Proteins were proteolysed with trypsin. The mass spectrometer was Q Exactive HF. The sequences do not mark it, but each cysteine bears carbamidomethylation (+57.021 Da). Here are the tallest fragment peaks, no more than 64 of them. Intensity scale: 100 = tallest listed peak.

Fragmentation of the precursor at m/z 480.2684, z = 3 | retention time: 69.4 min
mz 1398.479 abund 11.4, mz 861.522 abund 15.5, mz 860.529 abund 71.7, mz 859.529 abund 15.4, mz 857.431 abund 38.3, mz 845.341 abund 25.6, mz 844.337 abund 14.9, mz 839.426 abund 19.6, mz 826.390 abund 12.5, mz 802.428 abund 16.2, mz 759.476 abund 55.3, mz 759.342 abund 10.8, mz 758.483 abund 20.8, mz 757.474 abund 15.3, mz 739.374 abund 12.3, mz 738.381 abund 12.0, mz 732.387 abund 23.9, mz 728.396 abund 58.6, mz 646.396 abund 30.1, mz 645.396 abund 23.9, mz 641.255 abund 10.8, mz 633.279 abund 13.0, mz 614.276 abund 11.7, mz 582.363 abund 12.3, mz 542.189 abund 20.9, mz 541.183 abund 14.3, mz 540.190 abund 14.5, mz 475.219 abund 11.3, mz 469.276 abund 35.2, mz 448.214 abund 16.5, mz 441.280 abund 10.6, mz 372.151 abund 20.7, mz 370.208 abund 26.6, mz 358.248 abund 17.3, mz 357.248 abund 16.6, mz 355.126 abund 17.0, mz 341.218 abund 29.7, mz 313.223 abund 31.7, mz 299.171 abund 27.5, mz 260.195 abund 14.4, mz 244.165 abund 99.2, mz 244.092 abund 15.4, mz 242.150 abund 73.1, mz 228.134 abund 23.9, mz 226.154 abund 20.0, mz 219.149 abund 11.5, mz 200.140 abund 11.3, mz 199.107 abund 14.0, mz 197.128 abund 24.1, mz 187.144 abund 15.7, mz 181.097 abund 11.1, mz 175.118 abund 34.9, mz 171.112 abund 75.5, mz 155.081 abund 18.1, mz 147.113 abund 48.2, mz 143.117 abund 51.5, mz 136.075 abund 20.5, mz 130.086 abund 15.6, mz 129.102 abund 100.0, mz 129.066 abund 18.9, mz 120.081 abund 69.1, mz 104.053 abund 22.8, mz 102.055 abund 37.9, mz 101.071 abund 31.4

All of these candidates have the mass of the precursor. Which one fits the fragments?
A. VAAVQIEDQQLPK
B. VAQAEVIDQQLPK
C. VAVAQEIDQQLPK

Answer: A
Ion matches (b and y): 10 for A, 7 for B and 7 for C.

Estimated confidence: 0.99
Ion assignments:
ion	m/z
imm(Q)	101.071
imm(E)	102.055
y1-H2O	129.102
y1-NH3	130.086
a2	143.117
y1	147.113
b2	171.112
y2-H2O	226.154
b3	242.150
y2	244.165
internal AVQ	299.171
a4	313.223
b4	341.218
y3	357.248
internal QQL	370.208
internal DQQ	372.151
a5	441.280
b5	469.276
b6	582.363
y6	728.396
y7-H2O	839.426
y7	857.431